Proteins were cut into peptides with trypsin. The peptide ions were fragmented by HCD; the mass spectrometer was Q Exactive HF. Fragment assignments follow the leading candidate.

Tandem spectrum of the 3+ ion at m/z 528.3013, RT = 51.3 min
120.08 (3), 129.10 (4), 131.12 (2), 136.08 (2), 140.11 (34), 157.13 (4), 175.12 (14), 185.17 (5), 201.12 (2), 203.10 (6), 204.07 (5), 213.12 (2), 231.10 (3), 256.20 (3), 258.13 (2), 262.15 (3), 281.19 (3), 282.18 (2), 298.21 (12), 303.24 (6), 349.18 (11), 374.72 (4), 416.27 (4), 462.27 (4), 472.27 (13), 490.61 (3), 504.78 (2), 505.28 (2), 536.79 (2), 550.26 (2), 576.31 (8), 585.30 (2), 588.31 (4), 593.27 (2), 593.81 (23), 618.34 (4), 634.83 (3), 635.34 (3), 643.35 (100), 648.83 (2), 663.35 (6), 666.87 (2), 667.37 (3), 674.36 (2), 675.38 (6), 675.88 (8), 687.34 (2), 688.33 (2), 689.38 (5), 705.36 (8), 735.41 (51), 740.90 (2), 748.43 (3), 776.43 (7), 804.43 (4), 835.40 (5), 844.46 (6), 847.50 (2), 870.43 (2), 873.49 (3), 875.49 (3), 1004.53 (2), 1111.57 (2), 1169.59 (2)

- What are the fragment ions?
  {"175.12": "y(1)", "416.27": "y(3)", "472.27": "y(7)++", "536.79": "y(8)++", "593.81": "y(9)++", "643.35": "y(10)++", "735.41": "y(11)++", "490.61": "y(11)+++", "298.21": "b(2)", "1169.59": "y(9)-NH3", "585.30": "y(9)-NH3++", "634.83": "y(10)-NH3++", "281.19": "b(2)-NH3"}

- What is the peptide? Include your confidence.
  LK(+56.03)VNELREELQR
Confidence in the match: high